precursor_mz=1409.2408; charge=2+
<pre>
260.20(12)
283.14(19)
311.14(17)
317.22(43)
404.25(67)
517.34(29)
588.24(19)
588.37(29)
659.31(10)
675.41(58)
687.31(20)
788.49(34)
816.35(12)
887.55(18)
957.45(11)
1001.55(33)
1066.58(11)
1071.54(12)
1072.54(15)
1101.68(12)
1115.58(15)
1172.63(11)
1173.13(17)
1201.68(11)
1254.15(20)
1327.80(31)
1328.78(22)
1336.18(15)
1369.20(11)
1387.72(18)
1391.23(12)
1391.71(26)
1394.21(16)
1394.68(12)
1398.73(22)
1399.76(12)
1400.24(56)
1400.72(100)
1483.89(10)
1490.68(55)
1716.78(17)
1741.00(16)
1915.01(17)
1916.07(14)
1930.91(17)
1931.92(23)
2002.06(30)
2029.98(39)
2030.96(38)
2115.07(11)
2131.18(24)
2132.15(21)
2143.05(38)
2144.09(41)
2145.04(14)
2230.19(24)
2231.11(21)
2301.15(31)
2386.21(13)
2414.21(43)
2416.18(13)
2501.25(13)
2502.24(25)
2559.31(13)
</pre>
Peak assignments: y2 at 260.20, y3 at 317.22, y4 at 404.25, y5 at 517.34, y6 at 588.37, y7 at 675.41, y8 at 788.49, y9 at 887.55, y11 at 1101.68, y13 at 1327.80, y14 at 1483.89, y17 at 1741.00, y19 at 2002.06, y19^2 at 1001.55, y20 at 2131.18, y21 at 2230.19, y22^2 at 1172.63, y23^2 at 1254.15, b2 at 311.14, b4 at 588.24, b5 at 687.31, b6 at 816.35, b12 at 1490.68, b14 at 1716.78, b16 at 1930.91, b17 at 2029.98, b18 at 2143.05, b20 at 2301.15, b21 at 2414.21, b22 at 2501.25, b24^2 at 1336.18, b16-NH3^2 at 957.45, a2 at 283.14, a18 at 2115.07, a21 at 2386.21, precursor-H2O^2 at 1400.24, precursor-NH3^2 at 1400.72, y22^2 isotope at 1173.13, b16 isotope at 1931.92, b22 isotope at 2502.24
Rank 1: FYYNVESC[Propionamide]GSLRPETIVLSALSGLK
Assignment confidence: leaning, 70%
Measured neutral mass: 2816.467 Da

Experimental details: The sample derives from Homo sapiens. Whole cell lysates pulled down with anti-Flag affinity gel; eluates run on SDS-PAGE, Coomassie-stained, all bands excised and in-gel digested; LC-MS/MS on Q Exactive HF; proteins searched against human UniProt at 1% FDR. Sample conditions: material: cells; extract: anti-Flag immunoprecipitation. Proteins were subjected to digestion with trypsin. Acquisition: HCD on Q Exactive HF.